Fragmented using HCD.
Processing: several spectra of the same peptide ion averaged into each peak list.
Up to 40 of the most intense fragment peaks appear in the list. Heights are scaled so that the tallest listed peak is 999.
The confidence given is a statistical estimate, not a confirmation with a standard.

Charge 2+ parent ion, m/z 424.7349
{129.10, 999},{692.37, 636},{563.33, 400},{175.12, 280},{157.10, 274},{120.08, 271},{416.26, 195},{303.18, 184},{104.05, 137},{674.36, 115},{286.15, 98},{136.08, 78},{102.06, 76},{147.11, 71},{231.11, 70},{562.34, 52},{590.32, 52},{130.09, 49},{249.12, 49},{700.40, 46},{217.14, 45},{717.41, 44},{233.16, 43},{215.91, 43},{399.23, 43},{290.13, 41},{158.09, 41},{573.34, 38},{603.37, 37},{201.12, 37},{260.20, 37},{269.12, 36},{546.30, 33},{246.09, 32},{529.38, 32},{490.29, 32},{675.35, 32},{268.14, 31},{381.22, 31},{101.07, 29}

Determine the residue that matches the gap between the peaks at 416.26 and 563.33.
Between the peaks lies a gap of 147.07, matching phenylalanine (F), for which the residue mass is 147.07.

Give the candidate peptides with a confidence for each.
GVEFLQR (confidence 0.99)

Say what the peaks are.
175.12: y1
303.18: y2
416.26: y3
563.33: y4
692.37: y5
157.10: b2
158.09: y1-NH3
286.15: y2-NH3
399.23: y3-NH3
129.10: a2
101.07: imm(Q)
102.06: imm(E)
120.08: imm(F)

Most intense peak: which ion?
Peak m/z 129.10 -> a2: the first 2 residues (GV), charge 1+, minus CO.

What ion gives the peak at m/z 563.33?
The peak at m/z 563.33 is y4: the last 4 residues (FLQR), charge 1+.

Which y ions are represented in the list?
y1, y2, y3, y4 and y5.

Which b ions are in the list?
b2.